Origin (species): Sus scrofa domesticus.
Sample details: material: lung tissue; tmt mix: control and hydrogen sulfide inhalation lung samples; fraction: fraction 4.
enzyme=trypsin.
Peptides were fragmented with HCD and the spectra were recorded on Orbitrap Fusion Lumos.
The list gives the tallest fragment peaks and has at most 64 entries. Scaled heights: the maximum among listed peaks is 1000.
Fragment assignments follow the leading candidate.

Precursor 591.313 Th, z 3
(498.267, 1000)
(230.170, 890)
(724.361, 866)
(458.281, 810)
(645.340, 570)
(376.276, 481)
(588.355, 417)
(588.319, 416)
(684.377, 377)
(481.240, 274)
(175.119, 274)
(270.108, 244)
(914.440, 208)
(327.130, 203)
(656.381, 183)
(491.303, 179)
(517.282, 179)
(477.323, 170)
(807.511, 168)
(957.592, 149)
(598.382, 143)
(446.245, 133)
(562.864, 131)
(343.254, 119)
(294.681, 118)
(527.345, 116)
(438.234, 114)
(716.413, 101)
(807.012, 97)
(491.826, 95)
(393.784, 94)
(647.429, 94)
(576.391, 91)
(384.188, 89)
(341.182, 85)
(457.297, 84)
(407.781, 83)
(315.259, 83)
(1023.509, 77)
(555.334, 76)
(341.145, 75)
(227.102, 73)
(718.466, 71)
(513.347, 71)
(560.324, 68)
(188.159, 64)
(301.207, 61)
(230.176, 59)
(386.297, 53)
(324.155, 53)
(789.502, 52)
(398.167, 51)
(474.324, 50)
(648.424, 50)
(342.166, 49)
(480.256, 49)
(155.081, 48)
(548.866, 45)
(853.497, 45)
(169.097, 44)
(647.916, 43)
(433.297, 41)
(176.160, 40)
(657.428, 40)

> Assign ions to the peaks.
y1 (376.276), y2 (491.303), y3 (588.355), y3 2+ (294.681), y5 (716.413), y14 3+ (481.240), b2 (446.245), b3 (517.282), b4 (588.319), b5 (645.340), b8 (914.440), a4 (560.324), PGD internal (270.108), GPGD internal (327.130), PGDA internal (341.145), tag ion (230.170)

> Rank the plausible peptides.
[TMT6plex]-TDAAGPGDAAGAPDK[TMT6plex]
Assignment confidence: 99%
Probably mixed in: [TMT6plex]-LDPEPPER (2+, m/z 591.32): y1 (175.119), b2 (458.281), y4 (498.267), b3 (555.334), b4 (684.377), y6 (724.361)